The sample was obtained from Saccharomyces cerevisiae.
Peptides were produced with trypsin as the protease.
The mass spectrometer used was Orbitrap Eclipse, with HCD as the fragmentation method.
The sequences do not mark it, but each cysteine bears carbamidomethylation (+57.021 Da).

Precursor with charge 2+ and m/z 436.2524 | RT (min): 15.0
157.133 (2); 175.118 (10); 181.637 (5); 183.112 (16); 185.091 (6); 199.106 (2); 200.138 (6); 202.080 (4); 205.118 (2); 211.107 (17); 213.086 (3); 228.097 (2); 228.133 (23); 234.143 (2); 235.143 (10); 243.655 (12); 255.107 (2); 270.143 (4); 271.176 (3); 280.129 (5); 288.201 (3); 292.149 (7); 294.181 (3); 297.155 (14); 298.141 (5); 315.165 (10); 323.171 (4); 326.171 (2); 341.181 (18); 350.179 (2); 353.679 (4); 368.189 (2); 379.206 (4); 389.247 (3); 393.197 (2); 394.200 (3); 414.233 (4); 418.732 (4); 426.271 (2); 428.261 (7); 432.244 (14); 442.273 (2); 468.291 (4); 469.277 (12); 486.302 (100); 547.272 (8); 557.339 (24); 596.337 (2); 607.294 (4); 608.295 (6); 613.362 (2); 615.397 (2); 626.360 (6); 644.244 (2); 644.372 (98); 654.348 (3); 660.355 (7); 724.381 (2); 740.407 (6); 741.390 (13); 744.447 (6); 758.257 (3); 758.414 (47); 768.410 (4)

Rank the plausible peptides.
LNSAPTLR
Match probability: 0.99

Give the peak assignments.
175.118 is y_1 +R | 288.201 is y_2 +L | 389.247 is y_3 +T | 486.302 is y_4 +P | 243.655 is y_4++ | 557.339 is y_5 +A | 644.372 is y_6 +S | 758.414 is y_7 +N | 228.133 is b_2 +LN | 315.165 is b_3 +S | 271.176 is y_2-NH3 | 468.291 is y_4-H2O | 469.277 is y_4-NH3 | 235.143 is y_4-NH3++ | 626.360 is y_6-H2O | 740.407 is y_7-H2O | 741.390 is y_7-NH3 | 211.107 is b_2-NH3 | 297.155 is b_3-H2O | 298.141 is b_3-NH3 | 368.189 is b_4-H2O | 200.138 is a_2 | 199.106 is internal PT | 202.080 is internal NS | 270.143 is internal APT

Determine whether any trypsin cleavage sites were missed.
It has none.